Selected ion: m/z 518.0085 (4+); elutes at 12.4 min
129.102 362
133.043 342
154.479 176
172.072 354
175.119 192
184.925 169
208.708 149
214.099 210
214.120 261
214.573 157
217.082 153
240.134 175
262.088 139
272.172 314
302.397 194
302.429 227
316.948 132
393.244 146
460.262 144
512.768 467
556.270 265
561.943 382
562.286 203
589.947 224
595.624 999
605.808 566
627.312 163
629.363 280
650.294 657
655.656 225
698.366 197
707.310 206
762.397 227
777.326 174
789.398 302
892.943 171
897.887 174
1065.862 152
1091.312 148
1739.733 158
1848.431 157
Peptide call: NGITC[+57.0215]QK[+57.0215]WSSTSPHRPR [probable, 90%]
Mass error: +1.4 ppm; Intensity explained: 40%; Bonds covered: 9 of 16; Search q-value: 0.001; Organism: Homo sapiens; Measured neutral mass: 2068.005 Da
Assignments:
175.12 y1
272.17 y2
512.77 y9 2+
605.81 y10 2+
698.37 y11 2+
762.40 y12 2+
561.94 y13 3+
892.94 y14 2+
595.62 y14 3+
172.07 b2
133.04 imm C(cam)

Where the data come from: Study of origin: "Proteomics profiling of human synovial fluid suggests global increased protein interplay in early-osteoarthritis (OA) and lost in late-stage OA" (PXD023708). Origin (species): Homo sapiens. Experimental condition: material: synovial fluid; clinical group: knee osteoarthritis. The sample was digested using trypsin. The spectra come from Q Exactive HF-X, and fragmentation was by HCD.